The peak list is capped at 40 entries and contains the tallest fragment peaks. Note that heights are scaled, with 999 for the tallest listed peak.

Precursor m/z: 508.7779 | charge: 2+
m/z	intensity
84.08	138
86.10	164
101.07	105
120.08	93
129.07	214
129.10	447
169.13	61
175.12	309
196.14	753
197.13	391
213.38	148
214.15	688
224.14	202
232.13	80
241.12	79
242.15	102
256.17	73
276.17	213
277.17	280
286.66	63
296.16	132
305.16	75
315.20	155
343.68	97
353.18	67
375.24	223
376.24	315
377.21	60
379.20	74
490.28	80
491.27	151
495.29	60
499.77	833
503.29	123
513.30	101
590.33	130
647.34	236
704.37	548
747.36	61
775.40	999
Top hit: QIAGGSQSIR
Match confidence: 0.70
Alternative assignments: QLAGGSQSIR (0.25)
Neutral mass: 1015.541 Da
Assigned peaks for the leading candidate:
86.10,Imm-L/I
101.07,a1
129.07,AG internal
175.12,y1
214.15,a2
224.14,b2-H2O
242.15,b2
286.66,y5-H2O²⁺
296.16,b3-NH3
343.68,y7-H2O²⁺
353.18,b4-NH3
375.24,y3
379.20,y8-H2O²⁺
499.77,prec-H2O²⁺
503.29,y4
590.33,y5
647.34,y6
704.37,y7
775.40,y8

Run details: The biological source of the sample is Maribacter sp. MAR_2009_72. Experimental condition: strain: MAR_2009_72 (DSM 29384); material: cells; medium: HaHa_100V with 0.3 g/L casamino acids; treatment: galactose; dose: 2 g/L; time: harvest at OD600 0.25. Protein digestion was performed with trypsin. Recorded with HCD fragmentation (instrument: Q Exactive HF).